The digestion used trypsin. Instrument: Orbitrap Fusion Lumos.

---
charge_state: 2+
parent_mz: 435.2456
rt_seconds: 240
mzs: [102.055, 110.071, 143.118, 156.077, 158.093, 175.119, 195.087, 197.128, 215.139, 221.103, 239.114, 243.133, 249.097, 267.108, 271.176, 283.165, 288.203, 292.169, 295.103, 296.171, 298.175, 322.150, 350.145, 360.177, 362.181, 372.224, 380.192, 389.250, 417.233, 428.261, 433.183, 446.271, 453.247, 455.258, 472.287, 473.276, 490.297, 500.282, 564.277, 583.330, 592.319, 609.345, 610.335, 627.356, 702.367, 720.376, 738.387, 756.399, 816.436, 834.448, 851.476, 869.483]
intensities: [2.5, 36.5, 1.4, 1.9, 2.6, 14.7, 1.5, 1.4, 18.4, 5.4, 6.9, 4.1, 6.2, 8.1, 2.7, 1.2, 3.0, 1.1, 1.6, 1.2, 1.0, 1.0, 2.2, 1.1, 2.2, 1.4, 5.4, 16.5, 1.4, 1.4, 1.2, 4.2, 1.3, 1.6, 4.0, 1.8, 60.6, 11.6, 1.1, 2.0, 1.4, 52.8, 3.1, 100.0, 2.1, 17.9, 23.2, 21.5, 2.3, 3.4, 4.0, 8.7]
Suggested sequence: LEHTTLR
Confidence: secure, 99%
Modified residues: none
Formula: C37H64N12O12
Explained intensity: 85%
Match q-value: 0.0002
Residues the ladder does not order: none
Identified fragments:
175.119,y1
288.203,y2
389.250,y3
490.297,y4
627.356,y5
756.399,y6
243.133,b2
380.192,b3
158.093,y1-NH3
271.176,y2-NH3
372.224,y3-NH3
472.287,y4-H2O
473.276,y4-NH3
609.345,y5-H2O
610.335,y5-NH3
738.387,y6-H2O
362.181,b3-H2O
564.277,b5-H2O
215.139,a2
869.483,precursor
221.103,internal HT-H2O
239.114,internal HT
249.097,internal EH-H2O
267.108,internal EH
453.247,internal HTTL
102.055,E immonium
110.071,H immonium